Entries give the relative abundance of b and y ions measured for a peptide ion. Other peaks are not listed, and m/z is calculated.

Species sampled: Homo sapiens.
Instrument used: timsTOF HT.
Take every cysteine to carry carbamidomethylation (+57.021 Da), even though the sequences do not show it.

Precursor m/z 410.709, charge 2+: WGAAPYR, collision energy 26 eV
244.108 74 b2+
435.235 71 y3+
506.272 48 y4+
577.309 88 y5+
634.331 100 y6+

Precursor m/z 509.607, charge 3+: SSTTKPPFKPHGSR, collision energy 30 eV
456.231 31 y4+
511.780 78 y9++
553.284 100 y5+
681.379 40 y6+
828.448 43 y7+
846.436 52 b8+
925.500 45 y8+
1022.553 28 y9+

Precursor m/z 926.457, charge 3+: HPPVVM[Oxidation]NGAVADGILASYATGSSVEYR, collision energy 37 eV
338.182 42 y2+
370.682 65 y6++
431.240 40 b4+
460.226 41 b9++
467.225 56 y3+
509.761 99 b10++
530.309 32 b5+
545.279 75 b11++
566.293 41 y4+
602.793 100 b12++
610.283 76 y11++
631.303 100 b13++
645.802 42 y12++
653.325 54 y5+
677.344 29 b6+
687.845 37 b14++
702.344 56 y13++
740.357 38 y6+
744.387 52 b15++
779.906 42 b16++
787.396 46 y15++
791.387 37 b7+
797.379 94 y7+
823.422 51 b17++
880.429 23 y17++
898.427 58 y8+
919.445 24 b9+
929.963 34 y18++
940.472 30 b19++
969.464 77 y9+
990.996 41 b20++
1018.514 17 b10+
1019.507 50 b21++
1063.023 35 b22++
1089.551 24 b11+
1132.527 38 y10+
1204.578 46 b12+
1219.559 30 y11+
1220.594 27 b25++
1223.600 31 y24++
1261.599 44 b13+
1290.596 34 y12+
1374.683 20 b14+
1403.680 22 y13+

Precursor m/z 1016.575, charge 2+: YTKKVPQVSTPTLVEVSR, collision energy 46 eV
361.219 51 y3+
393.213 37 b3+
490.262 50 y4+
521.308 21 b4+
620.377 100 b5+
717.429 23 b6+
900.515 33 y8+
944.556 32 b8+
1088.595 22 y10+
1132.636 35 b10+
1412.774 43 y13+
1511.843 33 y14+

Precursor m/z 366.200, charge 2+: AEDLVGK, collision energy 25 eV
303.203 43 y3+
316.114 22 b3+
416.287 22 y4+
531.314 100 y5+
660.356 70 y6+

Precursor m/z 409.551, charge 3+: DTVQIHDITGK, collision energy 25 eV
305.182 62 y3+
418.266 50 y4+
505.785 66 y9++
533.293 100 y5+
556.309 53 y10++
670.352 54 y6+
694.352 28 b6+
783.436 75 y7+
911.495 36 y8+
922.463 26 b8+

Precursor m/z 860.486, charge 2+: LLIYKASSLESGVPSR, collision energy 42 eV
227.175 100 b2+
340.259 51 b3+
359.204 53 y3+
458.272 20 y4+
503.323 82 b4+
515.294 43 y5+
1205.678 34 b11+
1217.648 46 y12+
1380.712 41 y13+
1493.796 55 y14+

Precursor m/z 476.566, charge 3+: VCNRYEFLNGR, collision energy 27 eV
459.267 15 y4+
584.797 38 y9++
606.336 30 y5+
664.812 100 y10++
822.356 26 b6+
898.442 28 y7+
969.425 18 b7+